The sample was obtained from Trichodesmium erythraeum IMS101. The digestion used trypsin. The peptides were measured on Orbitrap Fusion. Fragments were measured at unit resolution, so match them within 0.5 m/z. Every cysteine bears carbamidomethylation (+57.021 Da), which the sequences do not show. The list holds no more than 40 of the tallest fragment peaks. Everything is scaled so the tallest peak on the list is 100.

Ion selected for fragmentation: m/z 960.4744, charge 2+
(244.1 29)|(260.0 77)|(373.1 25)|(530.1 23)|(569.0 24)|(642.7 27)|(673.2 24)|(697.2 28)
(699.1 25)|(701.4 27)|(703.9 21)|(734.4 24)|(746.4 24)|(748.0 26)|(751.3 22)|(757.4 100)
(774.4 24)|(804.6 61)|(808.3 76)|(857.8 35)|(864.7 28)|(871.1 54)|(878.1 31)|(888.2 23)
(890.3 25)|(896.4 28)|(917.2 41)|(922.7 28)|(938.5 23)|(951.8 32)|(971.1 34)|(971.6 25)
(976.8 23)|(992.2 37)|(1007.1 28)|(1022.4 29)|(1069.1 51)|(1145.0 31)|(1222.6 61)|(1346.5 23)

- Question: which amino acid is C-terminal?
  That is lysine (K).

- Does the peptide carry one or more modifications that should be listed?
  None.

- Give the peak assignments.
  244.1: y2+ +PK; 774.4: y7+; 673.2: y12++; 260.0: b2+ +MQ; 373.1: b3+ +L; 951.8: precursor-H2O++

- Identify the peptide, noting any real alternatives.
  - MQLTTTQLDNSNIDTPK 99%

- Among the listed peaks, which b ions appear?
  b2 and b3.

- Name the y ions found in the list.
  y2, y7 and y12.

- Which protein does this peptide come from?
  Cobalamin synthesis protein, P47K (Tery_0441, Q119C4), residues 1 to 17.

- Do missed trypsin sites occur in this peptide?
  Count: 0.